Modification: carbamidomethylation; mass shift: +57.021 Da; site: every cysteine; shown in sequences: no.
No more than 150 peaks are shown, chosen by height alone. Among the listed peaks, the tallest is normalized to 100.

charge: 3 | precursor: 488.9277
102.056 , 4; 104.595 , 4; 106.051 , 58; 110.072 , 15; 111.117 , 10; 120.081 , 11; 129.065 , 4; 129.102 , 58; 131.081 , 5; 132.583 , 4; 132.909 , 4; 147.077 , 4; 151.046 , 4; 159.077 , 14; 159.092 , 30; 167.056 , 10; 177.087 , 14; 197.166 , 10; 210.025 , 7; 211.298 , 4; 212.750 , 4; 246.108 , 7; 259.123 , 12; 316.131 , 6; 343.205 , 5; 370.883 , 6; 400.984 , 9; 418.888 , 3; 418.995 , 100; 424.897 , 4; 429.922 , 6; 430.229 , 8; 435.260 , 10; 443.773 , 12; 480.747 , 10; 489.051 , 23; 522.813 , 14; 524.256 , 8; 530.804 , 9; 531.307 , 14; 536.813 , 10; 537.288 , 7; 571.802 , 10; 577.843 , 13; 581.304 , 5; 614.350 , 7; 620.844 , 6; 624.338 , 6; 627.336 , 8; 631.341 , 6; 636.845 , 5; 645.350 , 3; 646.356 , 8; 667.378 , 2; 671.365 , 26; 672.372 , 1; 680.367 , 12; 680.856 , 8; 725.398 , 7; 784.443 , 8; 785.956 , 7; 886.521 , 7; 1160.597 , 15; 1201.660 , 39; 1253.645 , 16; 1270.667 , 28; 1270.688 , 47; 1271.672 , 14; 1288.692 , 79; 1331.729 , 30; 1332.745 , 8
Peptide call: KITHRIHWESAS
Assignment confidence: high
Modifications: none; Elemental formula: C65H101N21O18; Theoretical neutral mass: 1463.7633 Da; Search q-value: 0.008; Source protein: Complement C3 (C3, P01024); Location: 1306-1317; Organism: Homo sapiens; Neutral mass: 1463.761 Da; Residues whose order the peaks leave open: K1-H7
Annotated peaks: [(106.051, "y1"), (177.087, "y2"), (443.773, "b7^2+"), (536.813, "b8^2+"), (1201.660, "b9"), (1288.692, "b10"), (680.367, "b11^2+"), (159.077, "y2-18"), (246.108, "y3-18"), (435.260, "b7-17^2+"), (1270.688, "b10-18"), (671.365, "b11-18^2+"), (316.131, "int(WE)"), (102.056, "E immonium"), (110.072, "H immonium"), (159.092, "W immonium")]

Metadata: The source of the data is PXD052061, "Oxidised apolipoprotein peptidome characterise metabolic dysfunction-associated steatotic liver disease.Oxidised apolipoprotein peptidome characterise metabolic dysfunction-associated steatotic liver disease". Biological source: Homo sapiens. Protease treatment was omitted before the peptides were measured. MS/MS acquired on Q Exactive.